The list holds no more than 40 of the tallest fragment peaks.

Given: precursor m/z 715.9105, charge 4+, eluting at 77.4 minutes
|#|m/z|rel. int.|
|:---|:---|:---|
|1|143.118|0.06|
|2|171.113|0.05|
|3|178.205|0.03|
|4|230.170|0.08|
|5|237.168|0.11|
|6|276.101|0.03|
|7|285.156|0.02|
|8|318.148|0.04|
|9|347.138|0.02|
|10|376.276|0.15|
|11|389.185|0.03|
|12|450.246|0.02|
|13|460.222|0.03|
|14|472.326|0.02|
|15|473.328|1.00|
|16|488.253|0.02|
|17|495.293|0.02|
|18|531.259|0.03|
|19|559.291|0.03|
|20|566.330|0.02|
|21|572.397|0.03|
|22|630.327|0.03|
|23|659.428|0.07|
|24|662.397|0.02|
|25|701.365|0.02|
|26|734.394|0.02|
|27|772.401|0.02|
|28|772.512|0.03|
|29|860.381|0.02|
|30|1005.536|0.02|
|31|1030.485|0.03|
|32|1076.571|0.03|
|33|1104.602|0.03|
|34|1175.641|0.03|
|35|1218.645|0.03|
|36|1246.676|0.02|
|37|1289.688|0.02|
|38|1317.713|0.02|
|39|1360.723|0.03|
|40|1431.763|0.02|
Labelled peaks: 473.328 [y2], 376.276 [y1], 237.168 [y2²⁺], 230.170 [whole tag], 659.428 [y4], 143.118 [a2], 171.113 [b2], 318.148 [int(LGM[Oxidation])], 772.512 [y5], 572.397 [y3], 276.101 [int(GM[Oxidation]A)], 559.291 [b6], 389.185 [int(LGM[Oxidation]A)], 1030.485 [b11], 630.327 [b7], 701.365 [b8], 772.401 [b9], 566.330 [b7-CH4SO], 450.246 [int(LAQH)], 285.156 [int(VQG)], 495.293 [b6-CH4SO], 347.138 [int(GM[Oxidation]AA)], 488.253 [b5]
Best hit: AVLGM[Oxidation]AAAAEELLAQHLVQGVISVPK[TMT6plex] (confidence 90%)
Monoisotopic mass: 2859.6095 Da
Mass error: +1.2 ppm
Matched intensity: 82%
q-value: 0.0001
Observed mass: 2859.613 Da

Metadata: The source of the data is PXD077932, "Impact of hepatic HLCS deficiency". The sample comes from Mus musculus. Sample conditions: run type: fraction series; material: liver; genotype: Hlcs floxed; time: 24 h fasted; tmt mix: eGFP-injected control and iCre-injected Hlcs liver knockout; fraction: 7. enzyme=trypsin. MS2 spectra: HCD, acquired on Orbitrap Fusion Lumos.